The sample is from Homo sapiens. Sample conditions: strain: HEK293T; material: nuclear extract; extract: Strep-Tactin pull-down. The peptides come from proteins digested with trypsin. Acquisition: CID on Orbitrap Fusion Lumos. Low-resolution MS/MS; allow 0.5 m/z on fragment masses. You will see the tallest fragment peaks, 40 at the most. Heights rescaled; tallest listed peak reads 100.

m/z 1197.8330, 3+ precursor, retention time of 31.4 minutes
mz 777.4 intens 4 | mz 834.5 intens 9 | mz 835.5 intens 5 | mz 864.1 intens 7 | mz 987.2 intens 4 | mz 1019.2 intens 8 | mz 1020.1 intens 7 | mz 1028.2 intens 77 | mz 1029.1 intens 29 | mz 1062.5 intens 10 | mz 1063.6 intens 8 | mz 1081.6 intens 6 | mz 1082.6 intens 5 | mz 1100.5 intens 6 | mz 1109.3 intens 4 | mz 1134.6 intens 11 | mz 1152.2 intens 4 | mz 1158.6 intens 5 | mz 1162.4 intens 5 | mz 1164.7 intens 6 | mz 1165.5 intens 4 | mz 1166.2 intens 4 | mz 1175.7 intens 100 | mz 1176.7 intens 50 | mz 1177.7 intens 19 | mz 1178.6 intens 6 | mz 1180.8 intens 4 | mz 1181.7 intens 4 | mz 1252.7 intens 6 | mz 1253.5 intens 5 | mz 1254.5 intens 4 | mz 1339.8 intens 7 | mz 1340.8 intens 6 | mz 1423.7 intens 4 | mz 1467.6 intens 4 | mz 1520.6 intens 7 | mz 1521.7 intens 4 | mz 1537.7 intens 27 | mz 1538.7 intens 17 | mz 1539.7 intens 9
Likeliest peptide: SLLESEDC[Carbamidomethyl]KLPC[Trioxidation]NPC[Carbamidomethyl]ATTNASGNSC[Carbamidomethyl]GPC[Carbamidomethyl]GTSQK
Probability: 0.40
Alternative assignments: anything else (confidence 0.60)
Measured neutral mass: 3590.477 Da
Annotation:
  1175.7 b10
  1028.2 y20++
  1176.7 b10 isotope
  1537.7 b13
  1538.7 b13 isotope
  1062.5 b9
  834.5 y8
  1063.6 b9 isotope
  864.1 y17++
  1520.6 b13-NH3
  1081.6 y10
  1252.7 y12
  1253.5 y12 isotope
  1158.6 b10-NH3
  835.5 y8 isotope
  1423.7 b12
  777.4 y7
  1521.7 b13-NH3 isotope